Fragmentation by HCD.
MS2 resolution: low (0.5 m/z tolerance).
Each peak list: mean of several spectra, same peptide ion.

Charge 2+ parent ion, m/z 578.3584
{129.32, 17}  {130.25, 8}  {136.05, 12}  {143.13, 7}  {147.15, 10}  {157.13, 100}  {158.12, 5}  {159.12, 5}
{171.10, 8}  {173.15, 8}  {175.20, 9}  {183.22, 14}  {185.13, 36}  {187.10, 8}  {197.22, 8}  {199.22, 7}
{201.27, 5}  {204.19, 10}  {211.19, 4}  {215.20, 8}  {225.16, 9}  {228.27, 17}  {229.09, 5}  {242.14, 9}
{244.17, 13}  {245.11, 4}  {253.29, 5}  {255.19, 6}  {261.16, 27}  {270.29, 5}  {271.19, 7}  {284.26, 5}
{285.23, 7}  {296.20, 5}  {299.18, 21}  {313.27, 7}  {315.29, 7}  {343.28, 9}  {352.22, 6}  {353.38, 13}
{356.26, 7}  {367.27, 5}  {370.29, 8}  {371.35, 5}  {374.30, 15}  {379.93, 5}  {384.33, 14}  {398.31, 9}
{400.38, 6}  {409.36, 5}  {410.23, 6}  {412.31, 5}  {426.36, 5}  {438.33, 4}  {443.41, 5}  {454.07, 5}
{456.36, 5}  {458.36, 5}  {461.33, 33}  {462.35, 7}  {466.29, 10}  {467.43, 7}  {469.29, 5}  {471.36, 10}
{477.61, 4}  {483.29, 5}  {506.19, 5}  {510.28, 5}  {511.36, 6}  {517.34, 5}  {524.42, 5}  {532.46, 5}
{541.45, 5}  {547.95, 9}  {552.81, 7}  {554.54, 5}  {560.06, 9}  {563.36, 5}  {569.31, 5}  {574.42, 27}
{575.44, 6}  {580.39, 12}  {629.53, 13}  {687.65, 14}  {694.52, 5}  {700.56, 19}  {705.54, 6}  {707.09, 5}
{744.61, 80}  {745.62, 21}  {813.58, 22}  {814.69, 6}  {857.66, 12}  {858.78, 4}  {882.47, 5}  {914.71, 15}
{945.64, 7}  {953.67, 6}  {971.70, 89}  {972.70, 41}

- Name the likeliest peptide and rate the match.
  ALGGLGLLSLGGK
Conf.: 99%

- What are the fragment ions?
  a2 (157.13); y11 (971.70); y8 (744.61); y11 M+1 (972.70); b2 (185.13); y5 (461.33); y6 (574.42); y3 (261.16); y8 M+1 (745.62); b4 (299.18); y4 (374.30); y10 (914.71); a5 (384.33); y7 (687.65); y3-NH3 (244.17); y9 (857.66); y2 (204.19); y1 (147.15); b3 (242.14); a4 (271.19); y4-H2O (356.26); y5 M+1 (462.35); y11-H2O (953.67); y6 M+1 (575.44); b5 (412.31); b6 (469.29); y5-H2O (443.41); y9 M+1 (858.78)

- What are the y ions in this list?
  y1, y2, y3, y4, y5, y6, y7, y8, y9, y10 and y11.

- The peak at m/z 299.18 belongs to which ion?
  The signal at m/z 299.18 corresponds to b4, namely the first 4 residues (ALGG), charge 1+.

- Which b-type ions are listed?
  b2, b3, b4, b5 and b6.

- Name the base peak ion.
  That peak, m/z 157.13, is a2: the first 2 residues (AL), charge 1+, minus CO.